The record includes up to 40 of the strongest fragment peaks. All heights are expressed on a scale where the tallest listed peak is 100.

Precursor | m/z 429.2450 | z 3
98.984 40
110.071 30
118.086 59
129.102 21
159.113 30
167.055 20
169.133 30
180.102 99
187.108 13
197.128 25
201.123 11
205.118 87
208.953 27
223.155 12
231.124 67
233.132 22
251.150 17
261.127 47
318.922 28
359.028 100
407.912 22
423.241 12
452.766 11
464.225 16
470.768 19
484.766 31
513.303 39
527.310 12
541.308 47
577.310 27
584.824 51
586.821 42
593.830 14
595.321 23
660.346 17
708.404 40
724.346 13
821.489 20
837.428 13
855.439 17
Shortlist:
  IM(+15.99)LSEKHLISV, 0.99
PTMs: oxidation on M2
Elemental formula: C57H100N14O17S
Backbone bonds with an ion: 6 of 10
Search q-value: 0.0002
Protein match: SH3KBP1-binding protein 1 (SHKBP1, Q8TBC3)
Residues: 436-446
Organism: Homo sapiens
Observed mass: 1284.713 Da
Residues whose order the peaks leave open: L3-H7
Fragment assignments: y2 = 205.118, y1 = 118.086, b10²⁺ = 584.824, b9²⁺ = 541.308, b2 = 261.127, y10²⁺ = 586.821, y9²⁺ = 513.303, b8²⁺ = 484.766, H immonium = 110.071, b2-CH4SO = 197.128, a2 = 233.132, parent-CH4SO³⁺ = 407.912, b7 = 855.439, int(HL) = 251.150, b7-H2O = 837.428, y2-H2O = 187.108, int(HL-CO) = 223.155, parent-H2O³⁺ = 423.241, int(LS) = 201.123

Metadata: The biological source of the sample is Homo sapiens. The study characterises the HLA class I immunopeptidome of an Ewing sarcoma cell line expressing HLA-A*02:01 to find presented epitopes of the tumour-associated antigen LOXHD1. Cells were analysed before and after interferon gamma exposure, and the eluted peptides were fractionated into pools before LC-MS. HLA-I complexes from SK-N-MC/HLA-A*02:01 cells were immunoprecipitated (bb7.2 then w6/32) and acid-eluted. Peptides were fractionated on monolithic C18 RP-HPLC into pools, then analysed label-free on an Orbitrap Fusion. Conditions of this sample: run type: fraction series; strain: SK-N-MC expressing HLA-A*02:01; material: cells; health: Ewing sarcoma; treatment: interferon gamma; dose: 100 IU/mL; time: 24 h; extract: HLA class I peptides (bb7.2 immunoprecipitation); fraction: 3. Peptides analyzed as is, no protease digest. The instrument in this experiment was Orbitrap Fusion; ions were fragmented by HCD.